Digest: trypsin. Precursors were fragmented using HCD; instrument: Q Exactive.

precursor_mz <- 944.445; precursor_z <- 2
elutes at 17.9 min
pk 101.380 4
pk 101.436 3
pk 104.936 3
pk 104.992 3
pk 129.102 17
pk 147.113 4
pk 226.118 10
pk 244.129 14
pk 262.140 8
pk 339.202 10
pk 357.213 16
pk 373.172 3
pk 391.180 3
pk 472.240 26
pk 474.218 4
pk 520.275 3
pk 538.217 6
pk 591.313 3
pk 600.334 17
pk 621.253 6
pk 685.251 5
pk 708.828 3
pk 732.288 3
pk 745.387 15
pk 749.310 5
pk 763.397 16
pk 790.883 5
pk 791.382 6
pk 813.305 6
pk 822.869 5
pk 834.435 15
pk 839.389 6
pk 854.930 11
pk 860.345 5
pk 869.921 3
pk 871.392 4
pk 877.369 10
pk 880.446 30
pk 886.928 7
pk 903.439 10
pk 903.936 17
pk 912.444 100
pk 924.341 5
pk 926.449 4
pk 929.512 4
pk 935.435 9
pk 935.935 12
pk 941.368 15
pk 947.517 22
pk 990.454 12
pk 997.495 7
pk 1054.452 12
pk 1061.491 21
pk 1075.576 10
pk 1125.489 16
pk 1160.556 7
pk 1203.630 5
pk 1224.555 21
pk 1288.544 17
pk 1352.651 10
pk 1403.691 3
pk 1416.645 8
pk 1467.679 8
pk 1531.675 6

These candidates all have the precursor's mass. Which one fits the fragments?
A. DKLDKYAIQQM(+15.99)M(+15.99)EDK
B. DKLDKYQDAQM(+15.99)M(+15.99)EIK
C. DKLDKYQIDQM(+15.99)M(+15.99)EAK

A, which is DKLDKYAIQQM(+15.99)M(+15.99)EDK. Counting the matched b and y ions gives 24 for A, 14 for B and 14 for C.

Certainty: 99%
Interpreted peaks: 129.102: y1-H2O | 147.113: y1 | 226.118: b2-H2O | 244.129: b2 | 262.140: y2 | 339.202: b3-H2O | 357.213: b3 | 373.172: y3-H2O | 391.180: y3 | 472.240: b4 | 474.218: y4-CH4SO | 520.275: internal LDKY | 538.217: y4 | 600.334: b5 | 621.253: y5-CH4SO | 685.251: y5 | 708.828: y11(2+) | 745.387: b6-H2O | 749.310: y6-CH4SO | 763.397: b6 | 813.305: y6 | 834.435: b7 | 854.930: y14-CH4SO(2+) | 871.392: b14(2+) | 877.369: y7-CH4SO | 886.928: y14(2+) | 912.444: precursor-CH4SO(2+) | 924.341: y7-NH3 | 929.512: b8-H2O | 935.435: precursor-H2O(2+) | 935.935: precursor-NH3(2+) | 941.368: y7 | 947.517: b8 | 990.454: y8-CH4SO | 1054.452: y8 | 1061.491: y9-CH4SO | 1075.576: b9 | 1125.489: y9 | 1203.630: b10 | 1224.555: y10-CH4SO | 1288.544: y10 | 1352.651: y11-CH4SO | 1416.645: y11 | 1467.679: y12-CH4SO | 1531.675: y12